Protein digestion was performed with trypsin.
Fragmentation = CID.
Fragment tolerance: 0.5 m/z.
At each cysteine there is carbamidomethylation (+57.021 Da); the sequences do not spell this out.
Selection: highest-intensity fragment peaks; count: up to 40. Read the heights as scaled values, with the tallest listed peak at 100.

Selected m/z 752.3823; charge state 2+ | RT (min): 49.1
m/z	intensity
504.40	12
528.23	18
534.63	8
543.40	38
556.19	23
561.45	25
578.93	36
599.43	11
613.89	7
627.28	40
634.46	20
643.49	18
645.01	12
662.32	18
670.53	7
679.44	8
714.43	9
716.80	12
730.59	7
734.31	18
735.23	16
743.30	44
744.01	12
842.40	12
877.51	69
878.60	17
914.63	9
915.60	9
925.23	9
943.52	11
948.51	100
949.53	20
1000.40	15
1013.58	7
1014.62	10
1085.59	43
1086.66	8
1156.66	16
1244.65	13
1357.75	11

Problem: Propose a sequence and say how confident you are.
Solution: AFEAHASQTGPFLK
How sure: almost certain, 99%
Other candidates: n/a

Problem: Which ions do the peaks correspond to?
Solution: 504.40 (y4) | 561.45 (y5) | 662.32 (y6) | 877.51 (y8) | 948.51 (y9) | 1085.59 (y10) | 1156.66 (y11) | 578.93 (y11^2+) | 643.49 (y12^2+) | 716.80 (y13^2+) | 556.19 (b5) | 627.28 (b6) | 714.43 (b7) | 842.40 (b8) | 943.52 (b9) | 1000.40 (b10) | 1244.65 (b12) | 1357.75 (b13) | 679.44 (b13^2+) | 634.46 (y12-H2O^2+) | 613.89 (b12-H2O^2+) | 670.53 (b13-H2O^2+) | 528.23 (a5) | 543.40 (y10^2+ or y5-H2O) | 743.30 (parent-H2O^2+) | 878.60 (y8 isotope) | 949.53 (y9 isotope) | 1086.66 (y10 isotope)

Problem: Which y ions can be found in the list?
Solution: y4, y5, y6, y8, y9, y10, y11, y12 and y13.

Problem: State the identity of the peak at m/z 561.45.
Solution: Peak at m/z 561.45, assigned y5: the last 5 residues (GPFLK), charge 1+.

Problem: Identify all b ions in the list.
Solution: b5, b6, b7, b8, b9, b10, b12 and b13.

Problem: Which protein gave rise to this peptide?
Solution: Uncharacterized protein (NWMN_0530, A0A0H3KEM8), residues 181 to 194.